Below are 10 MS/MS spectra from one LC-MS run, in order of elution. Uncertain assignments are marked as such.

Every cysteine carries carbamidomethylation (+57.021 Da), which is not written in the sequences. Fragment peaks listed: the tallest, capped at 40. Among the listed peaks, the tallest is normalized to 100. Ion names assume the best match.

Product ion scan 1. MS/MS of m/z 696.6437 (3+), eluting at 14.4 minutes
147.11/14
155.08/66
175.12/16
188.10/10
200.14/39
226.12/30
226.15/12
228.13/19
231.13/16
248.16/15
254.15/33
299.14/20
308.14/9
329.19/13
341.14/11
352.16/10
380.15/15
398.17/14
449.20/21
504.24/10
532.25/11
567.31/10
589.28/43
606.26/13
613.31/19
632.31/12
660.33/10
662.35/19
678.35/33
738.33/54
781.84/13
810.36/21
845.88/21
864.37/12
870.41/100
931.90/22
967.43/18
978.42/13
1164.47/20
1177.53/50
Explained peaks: y9 (870.41) | b2 (155.08) | y15²⁺ (738.33) | y12 (1177.53) | y12²⁺ (589.28) | b3 (226.12) | y20²⁺ (931.90) | y18²⁺ (845.88) | y17²⁺ (810.36) | internal P[+15.9949]GQ (299.14) | y21²⁺ (967.43) | y1 (175.12) | b5-H2O (380.15) | b5 (398.17) | internal P[+15.9949]GQP[+15.9949]GH (606.26) | y3 (329.19) | y16²⁺ (781.84) | internal PAGD (341.14) | y10²⁺ (504.24) | internal P[+15.9949]GH (308.14)
What it could be:
#1 GPAGDAGSP[+15.9949]GQP[+15.9949]GHP[+15.9949]GSP[+15.9949]GNPGR: likely

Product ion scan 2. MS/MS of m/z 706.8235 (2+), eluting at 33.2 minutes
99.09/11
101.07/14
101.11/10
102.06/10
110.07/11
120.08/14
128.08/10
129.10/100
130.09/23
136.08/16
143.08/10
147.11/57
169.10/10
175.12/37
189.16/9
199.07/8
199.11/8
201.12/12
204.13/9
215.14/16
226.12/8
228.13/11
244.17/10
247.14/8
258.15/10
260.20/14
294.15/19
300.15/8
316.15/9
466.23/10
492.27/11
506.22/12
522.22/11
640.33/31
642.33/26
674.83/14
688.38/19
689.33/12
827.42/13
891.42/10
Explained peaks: no ion series assigned
What it could be: none found

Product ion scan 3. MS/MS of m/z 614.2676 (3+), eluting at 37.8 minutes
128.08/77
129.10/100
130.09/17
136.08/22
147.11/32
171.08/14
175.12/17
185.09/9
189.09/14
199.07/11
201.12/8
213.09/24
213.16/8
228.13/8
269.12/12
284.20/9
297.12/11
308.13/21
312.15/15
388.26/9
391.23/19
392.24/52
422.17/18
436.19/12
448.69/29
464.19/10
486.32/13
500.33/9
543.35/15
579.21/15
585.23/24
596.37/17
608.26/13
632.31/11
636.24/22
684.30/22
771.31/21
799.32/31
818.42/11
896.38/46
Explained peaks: y1-H2O (129.10) | y7 (896.38) | y1 (147.11) | y7²⁺ (448.69) | y4 (585.23) | immonium Y (136.08) | y5 (684.30) | b7-H2O (636.24) | y3 (422.17) | y1-NH3 (130.09) | b6-H2O (579.21) | internal PDV (312.15) | a2 (189.09) | prec-H2O³⁺ (608.26) | b2-H2O (199.07) | b5-H2O (464.19)
What it could be:
#1 ESAGHDGYKPDVYN[+0.9840]CK: very likely
Modifications: deamidation on N14
Elemental formula: C78H113N21O29S
Protein match: Chitin-binding type-2 domain-containing protein (ule-1, O01780)
Protein positions: 158-173

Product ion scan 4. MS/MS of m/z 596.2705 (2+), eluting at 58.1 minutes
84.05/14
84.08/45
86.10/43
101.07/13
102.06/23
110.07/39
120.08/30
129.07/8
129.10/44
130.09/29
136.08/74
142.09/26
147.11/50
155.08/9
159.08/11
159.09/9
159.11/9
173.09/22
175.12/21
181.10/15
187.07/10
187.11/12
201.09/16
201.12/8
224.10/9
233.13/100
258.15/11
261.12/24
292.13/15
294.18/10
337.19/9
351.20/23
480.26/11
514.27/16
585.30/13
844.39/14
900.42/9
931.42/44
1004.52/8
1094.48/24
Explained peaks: a2 (233.13) | immonium Y (136.08) | y1 (147.11) | immonium K-NH3 (84.08) | y1-H2O (129.10) | y9 (931.42) | immonium F (120.08) | y1-NH3 (130.09) | b2 (261.12) | y10 (1094.48) | y3 (351.20) | y4 (514.27) | internal AYG (292.13) | y8 (844.39) | y5 (585.30) | internal DA-CO (159.08) | y2 (294.18) | internal DA (187.07)
What it could be:
#1 PYSSGDAYGFK: near certain
Modifications: none
Elemental formula: C55H74N12O18
Protein match: Vacuolar protein sorting-associated protein 13 (vps-13a, Q94010)
Protein positions: 3090-3100

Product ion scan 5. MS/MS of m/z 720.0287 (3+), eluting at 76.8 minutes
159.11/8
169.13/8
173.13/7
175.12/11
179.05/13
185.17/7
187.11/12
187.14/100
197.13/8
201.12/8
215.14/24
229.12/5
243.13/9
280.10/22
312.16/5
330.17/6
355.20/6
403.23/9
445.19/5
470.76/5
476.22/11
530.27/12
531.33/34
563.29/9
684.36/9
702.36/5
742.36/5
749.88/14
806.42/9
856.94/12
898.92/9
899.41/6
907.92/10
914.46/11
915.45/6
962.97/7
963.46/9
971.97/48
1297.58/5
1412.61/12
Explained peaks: a2 (187.14) | y16²⁺ (971.97) | y4 (531.33) | b2 (215.14) | y12²⁺ (749.88) | y14²⁺ (856.94) | y15²⁺ (914.46) | y16-NH3²⁺ (963.46) | internal IE (243.13) | y13²⁺ (806.42) | y11²⁺ (684.36) | y9²⁺ (563.29) | b2-H2O (197.13) | internal LD-CO (201.12) | y16-H2O²⁺ (962.97) | b3 (330.17) | internal LD (229.12) | b3-H2O (312.16) | b4 (445.19)
What it could be:
#1 TLDDTLMIEGRHEDIRDK as its M+1 isotope: very likely
Modifications: none
Elemental formula: C89H149N27O33S
Protein match: SHSP domain-containing protein (hsp-43, B0M0L8)
Protein positions: 132-149

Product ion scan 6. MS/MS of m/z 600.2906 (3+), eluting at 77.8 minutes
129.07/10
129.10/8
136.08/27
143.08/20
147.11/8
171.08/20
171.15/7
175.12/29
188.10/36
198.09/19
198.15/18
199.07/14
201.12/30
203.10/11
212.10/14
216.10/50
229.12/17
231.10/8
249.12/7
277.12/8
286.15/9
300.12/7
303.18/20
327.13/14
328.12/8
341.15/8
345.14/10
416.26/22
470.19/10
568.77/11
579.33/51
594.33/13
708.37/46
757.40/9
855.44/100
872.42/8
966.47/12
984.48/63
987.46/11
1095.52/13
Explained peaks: a2 (201.12) | immonium Y (136.08) | b2 (229.12) | y5 (594.33) | y8 (987.46) | y6 (757.40) | y1-H2O (129.10) | y1 (147.11) | y7 (872.42)
What it could be:
#1 VEPNEEIDDYSGFRK as its M+1 isotope: very likely
Modifications: none
Elemental formula: C78H116N20O29
Protein match: Serpentine Receptor, class R (srr-4, H2KYR4)
Protein positions: 133-147

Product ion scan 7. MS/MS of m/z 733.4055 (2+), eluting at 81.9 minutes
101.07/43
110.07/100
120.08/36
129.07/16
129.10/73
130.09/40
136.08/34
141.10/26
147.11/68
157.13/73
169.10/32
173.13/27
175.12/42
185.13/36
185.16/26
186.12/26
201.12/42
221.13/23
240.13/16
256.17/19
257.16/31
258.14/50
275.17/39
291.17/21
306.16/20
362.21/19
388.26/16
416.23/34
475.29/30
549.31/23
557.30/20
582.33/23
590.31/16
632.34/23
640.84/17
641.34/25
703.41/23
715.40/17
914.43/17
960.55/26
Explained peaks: immonium H (110.07) | a2 (157.13) | y1-H2O (129.10) | y1 (147.11) | y2-NH3 (258.14) | immonium Q (101.07) | internal SL (201.12) | y1-NH3 (130.09) | y2 (275.17) | b2 (185.13) | y2-H2O (257.16) | y4 (475.29) | internal SL-CO (173.13) | y9 (960.55) | y12²⁺ (641.34) | y10²⁺ (549.31) | y12-H2O²⁺ (632.34) | y6 (703.41) | y5 (590.31) | y3 (388.26)
What it could be:
#1 ALP[+15.9949]AHSAVLDSLQK: toss-up
#2 ALPAH[+15.9949]SAVLDSLQK: long shot

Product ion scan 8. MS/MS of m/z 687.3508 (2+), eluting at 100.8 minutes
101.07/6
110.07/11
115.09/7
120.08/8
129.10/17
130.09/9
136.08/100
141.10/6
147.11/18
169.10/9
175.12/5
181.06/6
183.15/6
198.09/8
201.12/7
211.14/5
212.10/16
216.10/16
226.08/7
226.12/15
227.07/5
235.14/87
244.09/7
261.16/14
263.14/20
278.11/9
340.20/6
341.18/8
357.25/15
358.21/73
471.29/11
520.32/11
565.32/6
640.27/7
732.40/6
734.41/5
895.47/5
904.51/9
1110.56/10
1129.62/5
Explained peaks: immonium Y (136.08) | a2 (235.14) | y3 (358.21) | b2 (263.14) | y1 (147.11) | y1-H2O (129.10) | internal TN (216.10) | internal PN (212.10) | y2 (261.16) | y4 (471.29) | y9 (1110.56) | y1-NH3 (130.09) | internal NY (278.11) | internal TN-H2O (198.09) | immonium F (120.08) | y3-NH3 (341.18) | internal VT (201.12) | internal LP-CO (183.15) | y6 (732.40) | y3-H2O (340.20) | internal LP (211.14) | y7 (895.47)
What it could be:
#1 YVTNYNFLPNK as its M+1 isotope: near certain
Modifications: none
Elemental formula: C65H93N15O18
Protein match: Intestinal acid phosphatase (pho-1, Q19076)
Protein positions: 84-94

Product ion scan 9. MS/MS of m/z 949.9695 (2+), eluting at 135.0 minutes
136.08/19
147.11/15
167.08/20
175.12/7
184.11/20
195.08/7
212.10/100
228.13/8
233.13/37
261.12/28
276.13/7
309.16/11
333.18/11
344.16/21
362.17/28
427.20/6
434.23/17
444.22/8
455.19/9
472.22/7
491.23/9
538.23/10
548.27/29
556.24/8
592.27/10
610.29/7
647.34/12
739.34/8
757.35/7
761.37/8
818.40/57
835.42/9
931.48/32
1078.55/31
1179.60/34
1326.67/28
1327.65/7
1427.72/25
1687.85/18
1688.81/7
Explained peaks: b2 (212.10) | y8 (818.40) | internal PY-CO (233.13) | y11 (1179.60) | y9 (931.48) | y10 (1078.55) | y5 (548.27) | y12 (1326.67) | internal PYT (362.17) | internal PY (261.12) | y13 (1427.72) | internal PYT-H2O (344.16) | a2 (184.11) | immonium Y (136.08) | y15 (1687.85) | y4 (434.23) | y1 (147.11) | y6 (647.34) | y3 (333.18) | b3 (309.16) | b4-NH3 (455.19) | y15-H2O²⁺ (835.42) | b5-NH3 (556.24) | y7 (761.37) | a4 (444.22) | b2-NH3 (195.08) | b4 (472.22) | internal PYTFTF (757.35)
What it could be:
#1 PNPYTFTFIGNVNTGEK: near certain
Modifications: none
Elemental formula: C87H127N21O27
Protein match: InTestinal NeureXin-like (itx-1, O45000)
Protein positions: 1046-1062

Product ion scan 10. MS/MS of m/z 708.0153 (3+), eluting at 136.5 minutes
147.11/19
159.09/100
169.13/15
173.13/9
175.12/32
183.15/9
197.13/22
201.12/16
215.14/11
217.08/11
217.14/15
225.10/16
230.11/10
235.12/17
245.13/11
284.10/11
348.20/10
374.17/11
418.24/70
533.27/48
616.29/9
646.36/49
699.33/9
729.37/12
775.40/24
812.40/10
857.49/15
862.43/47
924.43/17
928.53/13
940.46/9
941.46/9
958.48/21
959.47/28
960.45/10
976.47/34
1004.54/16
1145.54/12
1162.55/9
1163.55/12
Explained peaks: immonium W (159.09) | y4 (418.24) | y6 (646.36) | y5 (533.27) | y8 (862.43) | y9 (976.47) | y1 (175.12) | y7 (775.40) | b8 (958.48) | internal PH (235.12) | internal HS (225.10) | y10 M+1 (1163.55) | b6 (729.37) | internal SE (217.08) | internal TQ (230.11) | b3 (348.20) | b7-H2O (812.40) | y10 (1162.55) | b8-NH3 (941.46) | b8-H2O (940.46) | a2 (183.15)
What it could be:
#1 IPHSFFTQWNSELDGSVR as its M+2 isotope: near certain
Modifications: none
Elemental formula: C96H138N26O29
Protein match: Kinesin-like protein (zen-4, Q8MQ03)
Protein positions: 442-459

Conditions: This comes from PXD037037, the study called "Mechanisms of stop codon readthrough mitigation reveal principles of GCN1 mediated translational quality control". The study's record names Caenorhabditis elegans and Homo sapiens. The proteins underwent trypsin digestion. Fragmentation was carried out by HCD, with Q Exactive HF as the instrument.